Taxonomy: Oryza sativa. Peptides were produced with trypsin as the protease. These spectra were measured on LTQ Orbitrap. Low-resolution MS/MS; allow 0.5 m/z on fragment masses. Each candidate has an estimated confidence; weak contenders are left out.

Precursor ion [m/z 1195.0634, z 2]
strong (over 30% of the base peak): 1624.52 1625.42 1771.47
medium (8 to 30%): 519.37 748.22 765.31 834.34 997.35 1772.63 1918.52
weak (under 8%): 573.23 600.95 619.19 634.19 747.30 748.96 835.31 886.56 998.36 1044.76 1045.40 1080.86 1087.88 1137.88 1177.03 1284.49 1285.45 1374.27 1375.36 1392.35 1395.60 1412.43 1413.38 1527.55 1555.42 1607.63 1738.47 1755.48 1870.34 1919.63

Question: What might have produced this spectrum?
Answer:
  NWGLFFPDQSSIYSLDWTGR (99%)

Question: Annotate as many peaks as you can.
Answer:
- y14, 1624.52
- y15, 1771.47
- y14 M+1, 1625.42
- y15 M+1, 1772.63
- b6-NH3, 748.22
- y8, 997.35
- y16, 1918.52
- y7, 834.34
- b6, 765.31
- y4, 519.37
- b12, 1392.35
- y15++, 886.56
- y12 M+1, 1413.38
- y8 M+1, 998.36
- y12, 1412.43
- y5, 634.19
- b12-NH3, 1375.36
- y14-NH3, 1607.63
- y16 M+1, 1919.63
- y11, 1284.49
- y7 M+1, 835.31
- y11 M+1, 1285.45
- y12-NH3, 1395.60
- y19++, 1137.88
- y13, 1527.55
- b13, 1555.42

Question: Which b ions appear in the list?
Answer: b6, b12 and b13.